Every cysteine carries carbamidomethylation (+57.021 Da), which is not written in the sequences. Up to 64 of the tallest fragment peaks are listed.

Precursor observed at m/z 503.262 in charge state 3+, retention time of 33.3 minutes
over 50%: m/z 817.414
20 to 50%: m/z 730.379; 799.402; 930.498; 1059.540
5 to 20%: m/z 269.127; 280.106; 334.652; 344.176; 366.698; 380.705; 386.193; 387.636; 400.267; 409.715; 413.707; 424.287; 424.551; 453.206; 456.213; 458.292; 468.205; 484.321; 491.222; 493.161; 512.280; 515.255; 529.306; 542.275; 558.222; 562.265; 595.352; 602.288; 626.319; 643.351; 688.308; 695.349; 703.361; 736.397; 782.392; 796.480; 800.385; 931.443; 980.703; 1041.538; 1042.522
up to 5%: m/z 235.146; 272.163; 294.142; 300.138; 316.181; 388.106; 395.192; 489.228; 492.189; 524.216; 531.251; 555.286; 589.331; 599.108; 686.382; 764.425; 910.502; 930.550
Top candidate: FSTIELSSNERPK
How sure: confident
Modifications: none; Chemical formula: C65H106N18O23; Intensity explained: 51%; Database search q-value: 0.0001; Order not shown by the fragments: F1-I4, R11-K13
Interpreted peaks: 400.267 is y3; 529.306 is y4; 643.351 is y5; 730.379 is y6; 817.414 is y7; 930.498 is y8; 1059.540 is y9; 512.280 is y4-NH3; 626.319 is y5-NH3; 799.402 is y7-H2O; 800.385 is y7-NH3; 1041.538 is y9-H2O; 1042.522 is y9-NH3

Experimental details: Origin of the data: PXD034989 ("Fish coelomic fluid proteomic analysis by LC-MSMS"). Digest: trypsin. Instrument = timsTOF Pro.